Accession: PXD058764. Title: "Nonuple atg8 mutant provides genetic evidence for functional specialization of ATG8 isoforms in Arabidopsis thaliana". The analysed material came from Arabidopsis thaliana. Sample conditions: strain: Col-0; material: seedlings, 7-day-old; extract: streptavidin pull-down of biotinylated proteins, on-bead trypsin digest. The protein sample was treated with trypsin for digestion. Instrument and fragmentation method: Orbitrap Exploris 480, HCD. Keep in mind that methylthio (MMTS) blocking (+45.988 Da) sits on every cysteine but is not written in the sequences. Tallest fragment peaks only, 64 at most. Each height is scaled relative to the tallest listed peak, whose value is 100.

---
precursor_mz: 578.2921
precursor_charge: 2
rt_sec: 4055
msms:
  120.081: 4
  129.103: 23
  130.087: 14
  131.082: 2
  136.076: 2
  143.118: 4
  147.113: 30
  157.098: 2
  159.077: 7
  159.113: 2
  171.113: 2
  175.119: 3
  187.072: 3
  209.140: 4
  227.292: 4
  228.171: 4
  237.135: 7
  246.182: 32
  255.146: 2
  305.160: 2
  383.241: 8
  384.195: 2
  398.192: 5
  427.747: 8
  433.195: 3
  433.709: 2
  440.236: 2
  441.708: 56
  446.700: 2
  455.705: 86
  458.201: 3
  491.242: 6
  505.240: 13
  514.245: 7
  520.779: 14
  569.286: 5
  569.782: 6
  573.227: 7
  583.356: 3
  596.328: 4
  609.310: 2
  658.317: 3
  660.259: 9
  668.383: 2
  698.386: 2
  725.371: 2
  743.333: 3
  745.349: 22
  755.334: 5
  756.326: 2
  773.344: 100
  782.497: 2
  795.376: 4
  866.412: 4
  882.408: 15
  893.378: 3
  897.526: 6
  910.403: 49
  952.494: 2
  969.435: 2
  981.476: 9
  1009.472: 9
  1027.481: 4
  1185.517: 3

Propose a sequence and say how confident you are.
DADRDSLHVK
Match probability: 0.99
Runners-up: -

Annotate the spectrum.
773.344: b7, 455.705: b8^2+, 910.403: b8, 246.182: y2, 147.113: y1, 129.103: y1-18, 745.349: a7, 882.408: a8, 130.087: y1-17, 520.779: y9^2+, 505.240: b9^2+, 1009.472: b9, 660.259: b6, 981.476: a9, 427.747: y7^2+, 383.241: y3, 237.135: int(HV), 159.077: a2, 573.227: b5, 569.782: prec-17^2+, 569.286: prec-18^2+, 755.334: b7-18, 209.140: int(HV-28), 228.171: y2-18, 583.356: y5, 187.072: b2, 893.378: b8-17, 458.201: b4, 952.494: y8-17, 698.386: y6, 446.700: b8-18^2+

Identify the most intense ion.
You are looking at b7 at m/z 773.344, which corresponds to the first 7 residues (DADRDSL), charge 1+.

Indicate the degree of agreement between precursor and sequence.
The theoretical value, m/z 578.2913, yields a relative error of +1.4 ppm.

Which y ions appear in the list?
y1, y2, y3, y5, y6, y7 and y9.

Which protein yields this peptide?
Methylcrotonoyl-CoA carboxylase subunit alpha, mitochondrial (MCCA, Q42523), residues 70 to 79 (not unique: other genes encoding it, 2).